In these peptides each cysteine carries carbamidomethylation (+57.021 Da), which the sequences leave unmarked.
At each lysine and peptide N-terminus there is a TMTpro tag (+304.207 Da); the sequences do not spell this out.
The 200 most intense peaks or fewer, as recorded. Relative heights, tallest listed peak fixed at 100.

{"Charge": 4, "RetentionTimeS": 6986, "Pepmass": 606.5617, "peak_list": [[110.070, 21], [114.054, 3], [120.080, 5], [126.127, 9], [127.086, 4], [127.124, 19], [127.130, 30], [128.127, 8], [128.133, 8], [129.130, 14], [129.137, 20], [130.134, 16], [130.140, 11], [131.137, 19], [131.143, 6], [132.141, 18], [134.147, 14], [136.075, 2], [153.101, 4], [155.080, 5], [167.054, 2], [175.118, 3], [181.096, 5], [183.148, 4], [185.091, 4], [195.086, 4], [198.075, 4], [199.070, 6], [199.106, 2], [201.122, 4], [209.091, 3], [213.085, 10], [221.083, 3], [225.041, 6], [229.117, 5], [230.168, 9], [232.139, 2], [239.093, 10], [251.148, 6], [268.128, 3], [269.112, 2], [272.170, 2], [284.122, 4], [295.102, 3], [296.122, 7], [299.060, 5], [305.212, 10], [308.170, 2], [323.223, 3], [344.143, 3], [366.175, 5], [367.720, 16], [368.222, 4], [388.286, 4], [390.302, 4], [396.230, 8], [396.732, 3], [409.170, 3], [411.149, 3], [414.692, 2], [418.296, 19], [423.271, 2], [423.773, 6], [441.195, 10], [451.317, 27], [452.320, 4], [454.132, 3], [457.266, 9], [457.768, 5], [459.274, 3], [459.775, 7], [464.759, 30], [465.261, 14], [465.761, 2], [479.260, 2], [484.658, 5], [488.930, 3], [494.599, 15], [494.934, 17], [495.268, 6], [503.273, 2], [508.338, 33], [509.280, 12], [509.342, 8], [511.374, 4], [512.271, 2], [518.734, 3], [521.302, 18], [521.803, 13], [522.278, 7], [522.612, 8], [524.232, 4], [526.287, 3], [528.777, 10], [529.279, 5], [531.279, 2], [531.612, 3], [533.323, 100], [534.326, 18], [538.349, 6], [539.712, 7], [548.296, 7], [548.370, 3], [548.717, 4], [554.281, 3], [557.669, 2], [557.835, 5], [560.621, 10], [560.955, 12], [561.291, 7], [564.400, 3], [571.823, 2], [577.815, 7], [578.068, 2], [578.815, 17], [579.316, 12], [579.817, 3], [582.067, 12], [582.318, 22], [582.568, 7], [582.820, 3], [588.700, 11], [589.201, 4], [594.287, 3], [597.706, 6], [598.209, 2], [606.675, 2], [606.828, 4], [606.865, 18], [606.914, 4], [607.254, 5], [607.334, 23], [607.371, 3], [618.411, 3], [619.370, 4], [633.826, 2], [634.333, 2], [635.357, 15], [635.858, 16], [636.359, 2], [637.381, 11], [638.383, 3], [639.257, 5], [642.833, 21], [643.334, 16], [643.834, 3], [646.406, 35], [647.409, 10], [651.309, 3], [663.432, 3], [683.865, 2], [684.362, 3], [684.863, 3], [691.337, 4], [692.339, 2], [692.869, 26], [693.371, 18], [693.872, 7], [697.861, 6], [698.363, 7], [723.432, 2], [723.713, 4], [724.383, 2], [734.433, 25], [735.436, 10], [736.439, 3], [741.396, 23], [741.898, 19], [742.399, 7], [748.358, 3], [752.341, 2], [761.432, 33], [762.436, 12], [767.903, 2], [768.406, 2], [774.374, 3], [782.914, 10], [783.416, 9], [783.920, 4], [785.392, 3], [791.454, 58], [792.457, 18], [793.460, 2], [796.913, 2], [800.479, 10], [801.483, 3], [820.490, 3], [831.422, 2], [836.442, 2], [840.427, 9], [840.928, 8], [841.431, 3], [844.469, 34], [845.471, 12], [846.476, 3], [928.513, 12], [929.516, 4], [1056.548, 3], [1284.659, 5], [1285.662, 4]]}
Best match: LDIDT(+79.97)PDIDIHGPEGK - firm, 99%
Theoretical neutral mass: 2422.2278 Da
Precursor error: -4.2 ppm
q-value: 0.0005
Measured neutral mass: 2422.218 Da
Residues the ladder does not order: none
Identified fragments:
110.070 imm. H
126.127 tag reporter
127.086 int GP-28
127.124 tag reporter
127.130 tag reporter
128.127 tag reporter
128.133 tag reporter
129.130 tag reporter
129.137 tag reporter
130.134 tag reporter
130.140 tag reporter
131.137 tag reporter
131.143 tag reporter
132.141 tag reporter
134.147 tag reporter
155.080 int GP
185.091 int PD-28
195.086 int HG
201.122 int DI-28
213.085 int PD
229.117 int DI
251.148 int IH
284.122 int GPE
305.212 tag ion
308.170 int IHG
344.143 int DID
366.175 int DIH
367.720 y4^2
368.222 y4^2 13C
390.302 a1
396.230 y5^2
396.732 y5^2 13C
418.296 b1
441.195 int PDID
451.317 y1
452.320 y1 13C
464.759 y6^2
465.261 y6^2 13C
465.761 y6^2 13C2
479.260 int IDIH
494.599 y11^3
494.934 y11^3 13C
495.268 y11^3 13C2
508.338 y2
509.342 y2 13C
521.302 y7^2
521.803 y7^2 13C
533.323 b2
534.326 b2 13C
554.281 int PDIDI
578.815 y8^2
579.316 y8^2 13C
579.817 y8^2 13C2
582.067 parent-98^4
582.318 parent-98^4 13C
582.568 parent-98^4 13C2
582.820 parent-98^4 13C3
618.411 a3
619.370 y3-18
635.357 y9^2
635.858 y9^2 13C
636.359 y9^2 13C2
637.381 y3
638.383 y3 13C
646.406 b3
647.409 b3 13C
683.865 y10-18^2
684.362 y10-17^2
684.863 y10-17^2 13C
691.337 int PDIDIH
692.339 int PDIDIH 13C
692.869 y10^2
693.371 y10^2 13C
693.872 y10^2 13C2
734.433 y4
735.436 y4 13C
736.439 y4 13C2
741.396 y11^2
741.898 y11^2 13C
742.399 y11^2 13C2
761.432 b4
762.436 b4 13C
767.903 b11-98^2
768.406 b11-98^2 13C
782.914 y12-98^2
783.416 y12-98^2 13C
783.920 y12-98^2 13C2
791.454 y5
792.457 y5 13C
793.460 y5 13C2
840.427 y13-98^2
840.928 y13-98^2 13C
841.431 y13-98^2 13C2
844.469 b5-98
845.471 b5-98 13C
846.476 b5-98 13C2
928.513 y6
929.516 y6 13C
1056.548 b7-98
1284.659 b9-98
1285.662 b9-98 13C

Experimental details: Experimental condition: fraction: 6. Proteolysis: trypsin. Precursor fragmentation: HCD.